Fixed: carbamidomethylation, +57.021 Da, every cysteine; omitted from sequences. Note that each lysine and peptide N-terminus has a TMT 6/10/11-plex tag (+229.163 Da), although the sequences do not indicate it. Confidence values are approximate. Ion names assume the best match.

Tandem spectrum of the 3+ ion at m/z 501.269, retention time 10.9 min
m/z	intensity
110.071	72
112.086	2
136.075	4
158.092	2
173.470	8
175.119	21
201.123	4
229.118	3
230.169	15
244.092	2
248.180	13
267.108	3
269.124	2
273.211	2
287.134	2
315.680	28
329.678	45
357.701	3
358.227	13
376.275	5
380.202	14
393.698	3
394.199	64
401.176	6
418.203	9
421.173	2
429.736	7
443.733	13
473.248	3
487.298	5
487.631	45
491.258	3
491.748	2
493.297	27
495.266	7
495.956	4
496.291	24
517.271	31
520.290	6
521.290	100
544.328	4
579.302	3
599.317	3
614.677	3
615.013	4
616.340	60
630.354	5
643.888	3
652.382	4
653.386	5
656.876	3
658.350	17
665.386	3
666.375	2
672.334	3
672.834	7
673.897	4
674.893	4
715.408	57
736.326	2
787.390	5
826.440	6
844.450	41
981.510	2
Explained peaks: 175.119 [y(1)] | 418.203 [y(3)] | 517.271 [y(4)] | 616.340 [y(5)] | 715.408 [y(6)] | 844.450 [y(7)] | 981.510 [y(8)] | 491.258 [y(8)^2] | 358.227 [b(2)] | 521.290 [b(3)] | 658.350 [b(4)] | 329.678 [b(4)^2] | 787.390 [b(5)] | 394.199 [b(5)^2] | 443.733 [b(6)^2] | 158.092 [y(1)-NH3] | 287.134 [y(2)-NH3] | 401.176 [y(3)-NH3] | 599.317 [y(5)-NH3] | 826.440 [y(7)-H2O] | 273.211 [a(1)] | 493.297 [a(3)] | 630.354 [a(4)] | 495.266 [prec-H2O^3] | 201.123 [internal EV-CO] | 229.118 [internal EV] | 244.092 [internal NE] | 267.108 [internal HE] | 110.071 [immonium H] | 112.086 [immonium R-NH3] | 136.075 [immonium Y] | 230.169 [intact tag]
ID: AGYHEVVVNER
ID confidence: very strong
PTMs: only the fixed ones
Molecular formula: C63[13C]4H105N18[15N]O20
Intensity explained: 74%
Bonds covered: 8 of 10
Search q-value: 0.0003
Species: Chaetomium thermophilum
Measured neutral mass: 1500.785 Da
Residues the ladder does not order: A1-G2, N9-E10

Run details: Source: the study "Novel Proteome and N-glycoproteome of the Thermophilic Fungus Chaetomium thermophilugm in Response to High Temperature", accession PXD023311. The material is from Thermochaetoides thermophila. Recorded for this sample: strain: CGMCC 3.17990; material: mycelium; medium: CCM medium; time: 3 days growth; temperature: 30, 50 and 55 °C mixed in one TMT set; fraction: 7. The sample was digested using trypsin. Precursors were fragmented using HCD; instrument: Q Exactive Plus.